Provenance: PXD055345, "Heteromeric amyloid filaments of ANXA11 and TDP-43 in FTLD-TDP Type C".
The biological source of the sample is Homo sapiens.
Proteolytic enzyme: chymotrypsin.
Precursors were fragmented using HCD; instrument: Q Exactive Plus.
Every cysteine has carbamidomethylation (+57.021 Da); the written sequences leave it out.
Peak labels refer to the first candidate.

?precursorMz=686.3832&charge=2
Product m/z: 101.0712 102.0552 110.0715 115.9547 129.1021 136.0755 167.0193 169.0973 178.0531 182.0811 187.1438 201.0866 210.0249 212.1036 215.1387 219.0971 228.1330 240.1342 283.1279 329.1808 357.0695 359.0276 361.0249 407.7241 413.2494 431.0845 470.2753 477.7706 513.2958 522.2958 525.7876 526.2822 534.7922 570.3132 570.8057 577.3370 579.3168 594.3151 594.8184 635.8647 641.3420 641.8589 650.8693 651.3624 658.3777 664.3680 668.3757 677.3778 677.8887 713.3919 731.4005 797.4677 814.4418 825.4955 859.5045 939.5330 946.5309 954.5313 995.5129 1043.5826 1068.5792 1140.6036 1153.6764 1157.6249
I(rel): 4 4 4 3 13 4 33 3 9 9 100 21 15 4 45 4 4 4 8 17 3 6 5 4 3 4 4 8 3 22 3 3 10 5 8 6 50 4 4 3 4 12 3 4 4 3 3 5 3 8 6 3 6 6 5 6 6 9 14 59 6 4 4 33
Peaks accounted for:
- 219.0971: y2 +EA
- 731.4005: y7
- 859.5045: y8 +K
- 946.5309: y9 +S
- 1043.5826: y10 +P
- 522.2958: y10^2
- 1157.6249: y11 +N
- 579.3168: y11^2
- 635.8647: y12^2 +I
- 215.1387: b2 +TI
- 329.1808: b3 +N
- 797.4677: b7
- 1153.6764: b11
- 577.3370: b11^2
- 641.8589: b12^2 +E
- 201.0866: y2-18
- 713.3919: y7-18
- 1140.6036: y11-17
- 570.3132: y11-18^2
- 570.8057: y11-17^2
- 187.1438: a2
- 677.3778: prec-18^2
- 212.1036: internal NP
- 228.1330: internal IN
- 102.0552: imm(E)
Best match: TINPSKRITAAEA (confidence 98%)
Mods: none | Chemical formula: C58H102N18O20 | Theoretical neutral mass: 1370.7518 Da | Precursor mass error: +0.1 ppm | Cleavages seen: 9 of 12 | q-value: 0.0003 | From protein: Calcium/calmodulin-dependent protein kinase type II subunit alpha (CAMK2A, Q9UQM7) | Position in protein: 253-265 | Observed mass: 1370.752 Da